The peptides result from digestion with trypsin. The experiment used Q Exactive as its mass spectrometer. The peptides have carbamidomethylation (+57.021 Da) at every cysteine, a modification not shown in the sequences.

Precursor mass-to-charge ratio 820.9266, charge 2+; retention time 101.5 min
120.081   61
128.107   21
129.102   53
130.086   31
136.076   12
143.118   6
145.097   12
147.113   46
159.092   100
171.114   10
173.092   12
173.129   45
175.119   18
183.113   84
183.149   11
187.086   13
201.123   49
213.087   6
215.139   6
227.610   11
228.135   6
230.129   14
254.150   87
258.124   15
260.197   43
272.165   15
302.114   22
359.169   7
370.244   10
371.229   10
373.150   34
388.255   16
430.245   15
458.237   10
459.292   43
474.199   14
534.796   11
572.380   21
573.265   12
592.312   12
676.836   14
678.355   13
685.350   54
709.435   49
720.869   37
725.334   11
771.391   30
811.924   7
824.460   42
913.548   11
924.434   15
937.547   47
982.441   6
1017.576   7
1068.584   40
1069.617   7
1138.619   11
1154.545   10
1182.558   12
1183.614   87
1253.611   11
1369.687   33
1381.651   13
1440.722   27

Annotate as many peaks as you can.
- y1, 147.113
- y2, 260.197
- y3, 388.255
- y4, 459.292
- y5, 572.380
- y6, 709.435
- y7, 824.460
- y8, 937.547
- y9, 1068.584
- y9^2, 534.796
- y10, 1183.614
- y10^2, 592.312
- y11, 1369.687
- y11^2, 685.350
- y12, 1440.722
- y12^2, 720.869
- y13^2, 771.391
- b2, 201.123
- b4, 458.237
- b5, 573.265
- b10, 1182.558
- b12, 1381.651
- y1-H2O, 129.102
- y1-NH3, 130.086
- y3-H2O, 370.244
- y3-NH3, 371.229
- y11-NH3^2, 676.836
- b2-H2O, 183.113
- b3-H2O, 254.150
- a2, 173.129
- a4, 430.245
- prec-H2O^2, 811.924
- internal TA-CO, 145.097
- internal TA, 173.092
- internal AW-CO, 230.129
- internal AW, 258.124
- internal WD, 302.114
- internal TAW, 359.169
- internal AWD, 373.150
- internal TAWD, 474.199
- imm W, 159.092

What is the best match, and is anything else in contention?
VTAWDMLDHLAQLK
Chance of being right: 99%
Competing matches: nothing close